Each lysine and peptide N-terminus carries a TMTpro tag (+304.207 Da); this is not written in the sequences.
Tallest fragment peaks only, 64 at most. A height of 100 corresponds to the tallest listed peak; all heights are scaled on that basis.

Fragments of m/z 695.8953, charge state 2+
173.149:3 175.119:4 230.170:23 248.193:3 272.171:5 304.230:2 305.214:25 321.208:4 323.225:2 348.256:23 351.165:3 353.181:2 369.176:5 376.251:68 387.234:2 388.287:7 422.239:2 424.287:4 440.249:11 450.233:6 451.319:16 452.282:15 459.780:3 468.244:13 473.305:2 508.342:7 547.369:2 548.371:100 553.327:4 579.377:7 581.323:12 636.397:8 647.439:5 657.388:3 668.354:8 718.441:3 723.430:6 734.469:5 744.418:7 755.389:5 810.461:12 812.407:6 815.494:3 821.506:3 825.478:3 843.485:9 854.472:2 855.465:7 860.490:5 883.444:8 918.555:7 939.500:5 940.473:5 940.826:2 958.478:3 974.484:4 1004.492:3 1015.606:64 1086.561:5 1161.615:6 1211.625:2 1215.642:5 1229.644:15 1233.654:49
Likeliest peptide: FESSGAGK (very strong, 99%)
Chemical formula: C49[13C]14H101N11[15N]4O19; Mass error: +0.8 ppm; Intensity explained: 23%; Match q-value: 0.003; Protein match: Keratin, type I cytoskeletal 9 (KRT9, P35527); Location: 465-472; Protein's organism: Homo sapiens; Precursor neutral mass: 1389.776 Da; Termini: one end was not made by the enzyme; Stretches of unproven order: none
Annotated peaks: 305.214 intact tag, 424.287 a1, 451.319 y1, 452.282 b1, 508.342 y2, 553.327 a2, 579.377 y3, 581.323 b2, 636.397 y4, 668.354 b3, 723.430 y5, 755.389 b4, 810.461 y6, 812.407 b5, 883.444 b6, 939.500 y7, 940.473 b7

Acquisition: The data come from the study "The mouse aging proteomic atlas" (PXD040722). The sample derives from Mus musculus. Tissue pulverised in liquid nitrogen; whole-tissue lysate in Laemmli buffer or low-soluble fraction after SDS/water washes; S-Trap trypsin digestion, TMT16plex labelling, high-pH RP fractionation; nano-LC C18 on Orbitrap Fusion Lumos, positive DDA. Sample conditions: strain: C57BL/6J; genotype: wild type; mixed in run: ages 6, 15, 24 and 30 months. Digest: trypsin. For these measurements the instrument was Orbitrap Fusion Lumos.